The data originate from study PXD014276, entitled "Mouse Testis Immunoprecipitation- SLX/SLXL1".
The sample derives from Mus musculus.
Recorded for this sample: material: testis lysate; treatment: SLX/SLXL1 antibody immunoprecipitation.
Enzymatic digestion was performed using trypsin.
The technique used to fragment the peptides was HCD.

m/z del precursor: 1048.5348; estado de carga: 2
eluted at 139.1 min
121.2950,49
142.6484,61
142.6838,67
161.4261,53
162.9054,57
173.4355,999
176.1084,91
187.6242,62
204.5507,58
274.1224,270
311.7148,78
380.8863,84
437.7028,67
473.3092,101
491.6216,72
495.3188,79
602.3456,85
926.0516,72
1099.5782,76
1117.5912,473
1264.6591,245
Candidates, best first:
1. MAAVMNTLFPSMTVENVLK (highly likely)
Modified residues: none | Bond coverage: 5 of 18 | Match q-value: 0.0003
Assigned peaks: b3+ at 274.12, y4+ at 473.31, y5+ at 602.35, y10-H2O+ at 1099.58, y10+ at 1117.59, y11+ at 1264.66